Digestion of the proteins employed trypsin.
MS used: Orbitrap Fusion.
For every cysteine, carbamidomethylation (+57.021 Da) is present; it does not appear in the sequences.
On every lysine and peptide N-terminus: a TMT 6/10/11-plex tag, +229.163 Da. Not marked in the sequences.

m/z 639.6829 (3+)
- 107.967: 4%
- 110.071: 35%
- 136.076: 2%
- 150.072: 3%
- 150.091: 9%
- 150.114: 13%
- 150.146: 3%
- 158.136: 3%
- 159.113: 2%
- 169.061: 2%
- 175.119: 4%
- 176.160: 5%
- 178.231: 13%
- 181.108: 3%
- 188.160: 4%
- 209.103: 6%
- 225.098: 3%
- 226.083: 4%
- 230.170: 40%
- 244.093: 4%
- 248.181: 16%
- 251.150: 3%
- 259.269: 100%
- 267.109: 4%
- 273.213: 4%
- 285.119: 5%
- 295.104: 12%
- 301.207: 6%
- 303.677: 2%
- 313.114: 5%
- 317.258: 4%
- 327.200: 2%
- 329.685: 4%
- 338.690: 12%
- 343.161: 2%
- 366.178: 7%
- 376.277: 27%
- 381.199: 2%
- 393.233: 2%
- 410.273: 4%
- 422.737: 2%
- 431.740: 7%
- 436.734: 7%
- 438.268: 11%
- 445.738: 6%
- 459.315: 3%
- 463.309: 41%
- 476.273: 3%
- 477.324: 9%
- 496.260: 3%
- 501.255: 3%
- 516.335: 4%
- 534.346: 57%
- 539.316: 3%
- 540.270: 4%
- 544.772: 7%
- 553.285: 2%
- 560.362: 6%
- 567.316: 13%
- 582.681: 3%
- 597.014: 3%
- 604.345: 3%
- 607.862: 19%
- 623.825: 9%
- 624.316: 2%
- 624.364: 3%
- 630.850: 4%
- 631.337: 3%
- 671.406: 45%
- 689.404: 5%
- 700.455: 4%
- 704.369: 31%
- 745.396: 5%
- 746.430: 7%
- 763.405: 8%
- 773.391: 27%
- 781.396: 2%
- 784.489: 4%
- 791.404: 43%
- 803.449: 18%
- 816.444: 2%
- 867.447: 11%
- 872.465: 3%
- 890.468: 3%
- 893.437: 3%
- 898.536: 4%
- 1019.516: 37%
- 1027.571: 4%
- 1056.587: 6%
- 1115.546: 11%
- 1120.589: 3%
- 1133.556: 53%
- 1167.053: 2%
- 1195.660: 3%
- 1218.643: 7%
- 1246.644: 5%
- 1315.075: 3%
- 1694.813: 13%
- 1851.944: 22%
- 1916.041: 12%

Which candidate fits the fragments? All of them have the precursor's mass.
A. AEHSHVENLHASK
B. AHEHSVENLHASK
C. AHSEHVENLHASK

B, peptide AHEHSVENLHASK.

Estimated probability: 99%
Explained peaks:
376.277  y1+
463.309  y2+
534.346  y3+
671.406  y4+
784.489  y5+
898.536  y6+
1027.571  y7+
301.207  b1+
438.268  b2+
567.316  b3+
704.369  b4+
791.404  b5+
890.468  b6+
445.738  b6++
1019.516  b7+
1133.556  b8+
1246.644  b9+
623.825  b9++
516.335  y3-H2O+
327.200  y4-H2O++
1195.660  y9-H2O+
773.391  b5-H2O+
872.465  b6-H2O+
436.734  b6-H2O++
501.255  b7-H2O++
1115.546  b8-H2O+
273.213  a1+
410.273  a2+
539.316  a3+
763.405  a5+
1218.643  a9+
181.108  HA-CO internal
209.103  HA internal
225.098  HS internal
226.083  EN-H2O internal
244.093  EN internal
251.150  LH internal
267.109  HE internal
343.161  VEN internal
110.071  immonium H
230.170  cleaved tag